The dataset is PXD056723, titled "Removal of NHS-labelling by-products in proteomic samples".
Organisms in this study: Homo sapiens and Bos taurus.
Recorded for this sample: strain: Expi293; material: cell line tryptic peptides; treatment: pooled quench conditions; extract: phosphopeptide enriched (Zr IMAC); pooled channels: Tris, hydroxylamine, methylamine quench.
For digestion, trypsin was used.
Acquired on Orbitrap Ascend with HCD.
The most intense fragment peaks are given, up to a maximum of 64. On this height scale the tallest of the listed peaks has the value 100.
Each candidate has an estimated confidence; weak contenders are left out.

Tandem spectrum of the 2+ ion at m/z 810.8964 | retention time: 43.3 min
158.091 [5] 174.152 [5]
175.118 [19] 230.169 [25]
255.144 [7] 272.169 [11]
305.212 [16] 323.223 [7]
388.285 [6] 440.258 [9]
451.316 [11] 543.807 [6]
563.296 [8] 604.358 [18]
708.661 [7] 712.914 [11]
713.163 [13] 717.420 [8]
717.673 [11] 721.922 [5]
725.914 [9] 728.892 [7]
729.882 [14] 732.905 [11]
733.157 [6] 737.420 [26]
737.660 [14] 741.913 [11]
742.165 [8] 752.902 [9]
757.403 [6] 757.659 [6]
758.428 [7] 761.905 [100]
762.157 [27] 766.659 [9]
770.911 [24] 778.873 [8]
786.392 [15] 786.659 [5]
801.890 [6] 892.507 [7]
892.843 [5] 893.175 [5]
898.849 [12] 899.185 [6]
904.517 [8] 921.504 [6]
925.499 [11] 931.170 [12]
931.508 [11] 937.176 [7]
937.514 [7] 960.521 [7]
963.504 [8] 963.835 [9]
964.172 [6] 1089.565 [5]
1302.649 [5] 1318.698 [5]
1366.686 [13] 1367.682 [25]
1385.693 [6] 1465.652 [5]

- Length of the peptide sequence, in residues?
  The peptide has 12 residues.

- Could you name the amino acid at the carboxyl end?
  Arginine, i.e. R.

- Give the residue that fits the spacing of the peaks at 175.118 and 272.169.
  Delta = 97.051; match: proline (P) (residue mass 97.053).

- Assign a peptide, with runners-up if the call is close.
  [TMTpro]-EEPGS[Phospho]PLSPAPR
Est. probability: 99%

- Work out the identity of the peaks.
  761.905 prec-H3PO4²⁺ | 737.420 y7 | 175.118 y1 | 305.212 tag ion | 786.392 b5-H3PO4 | 272.169 y2 | 440.258 y4 | 563.296 b2 | 255.144 y2-NH3 | 960.521 y10-H3PO4 | 801.890 prec-H2O²⁺ | 158.091 y1-NH3 | 1089.565 y11-H3PO4

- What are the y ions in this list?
  y1, y2, y4 and y7.

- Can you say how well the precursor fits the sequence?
  The deviation from the calculated m/z of 810.9013 is -6.1 ppm.